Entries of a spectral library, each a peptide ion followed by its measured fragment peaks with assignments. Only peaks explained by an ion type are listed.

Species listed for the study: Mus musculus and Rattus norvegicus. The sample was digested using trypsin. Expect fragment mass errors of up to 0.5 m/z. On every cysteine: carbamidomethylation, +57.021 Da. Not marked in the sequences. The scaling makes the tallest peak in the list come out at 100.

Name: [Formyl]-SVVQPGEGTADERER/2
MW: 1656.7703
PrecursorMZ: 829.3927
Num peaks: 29
286.13 14 y2-H2O+ or a3+
304.19 9 y2+
314.15 13 b3+
442.19 8 b4+
460.23 20 y3+
467.24 34 y8++
560.33 14 y10++
571.39 36 y4-H2O+
589.31 100 y4+
590.43 11 y4+ isotope
608.93 64 y11++
704.44 7 y5+
722.43 15 y13++
742.40 15 b14++
758.51 8 y6-NH3+
775.54 6 y6+
859.50 6 y7-NH3+
915.52 18 y8-H2O+
916.47 18 y8-NH3+
933.54 24 y8+
1102.58 7 y10-NH3+
1180.62 10 b12-H2O+
1181.54 11 b12-NH3+
1182.56 10 b12-NH3+ isotope
1198.57 34 b12+
1199.57 70 y11-NH3+
1200.58 11 y11-NH3+ isotope
1216.66 28 y11+
1483.79 23 b14+
Probability correct: 85%

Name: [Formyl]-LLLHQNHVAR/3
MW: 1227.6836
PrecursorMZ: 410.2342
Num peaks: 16
175.12 5 y1+
227.20 4 a2+
246.11 13 y2+
255.15 10 b2+
325.58 18 y8+++
345.27 19 y3+
368.32 3 b3+
431.26 100 y7++
442.64 9 b7++
482.28 6 y4+
487.84 75 y8++
505.24 4 b4+
544.39 7 y9++
596.29 8 y5+
724.40 12 y6+
747.41 3 b6+
Probability correct: 85%